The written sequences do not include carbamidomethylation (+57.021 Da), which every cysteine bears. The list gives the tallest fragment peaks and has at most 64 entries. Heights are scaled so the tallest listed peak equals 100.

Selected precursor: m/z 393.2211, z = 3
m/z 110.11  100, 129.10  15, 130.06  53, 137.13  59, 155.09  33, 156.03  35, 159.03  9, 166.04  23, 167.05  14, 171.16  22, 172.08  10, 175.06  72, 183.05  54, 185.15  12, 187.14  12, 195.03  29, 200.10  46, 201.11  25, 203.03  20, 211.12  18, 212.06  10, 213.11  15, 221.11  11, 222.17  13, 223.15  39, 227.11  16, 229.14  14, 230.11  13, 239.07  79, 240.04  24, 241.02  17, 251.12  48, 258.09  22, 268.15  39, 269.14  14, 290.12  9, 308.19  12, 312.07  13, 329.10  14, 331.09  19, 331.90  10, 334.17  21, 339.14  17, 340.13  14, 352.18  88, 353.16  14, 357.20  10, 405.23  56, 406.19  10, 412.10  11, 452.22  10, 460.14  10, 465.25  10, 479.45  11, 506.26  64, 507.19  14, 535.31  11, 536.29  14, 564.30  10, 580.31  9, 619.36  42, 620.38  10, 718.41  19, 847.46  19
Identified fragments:
y1 +K[Label:13C(6)15N(2)]: 155.09
y2 +L: 268.15
y3 +H: 405.23
y4 +T: 506.26
y5 +L: 619.36
y6 +V: 718.41
y7 +E: 847.46
b2 +MA: 203.03
b3 +Q: 331.09
b4 +E: 460.14
y1-H2O: 137.13
y2-NH3: 251.12
a2: 175.06
imm H: 110.11
y3 iso1: 406.19
y4 iso1: 507.19
y5 iso1: 620.38
Matches:
* MAQEVLTHLK[Label:13C(6)15N(2)] (99%)
Modified residues: a heavy SILAC label on K10 | Calculated mass: 1176.6416 Da | Organism: Homo sapiens | Measured neutral mass: 1176.641 Da | Residues whose order the peaks leave open: M1-A2

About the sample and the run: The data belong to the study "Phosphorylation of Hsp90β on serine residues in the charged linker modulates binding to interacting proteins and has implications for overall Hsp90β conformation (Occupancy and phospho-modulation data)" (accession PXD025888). The sample derives from Homo sapiens. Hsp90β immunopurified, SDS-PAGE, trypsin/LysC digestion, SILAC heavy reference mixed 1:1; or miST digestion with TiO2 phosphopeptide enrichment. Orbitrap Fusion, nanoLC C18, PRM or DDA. The instrument in this experiment was Orbitrap Fusion. The fragment scans are low resolution (about ±0.5 m/z).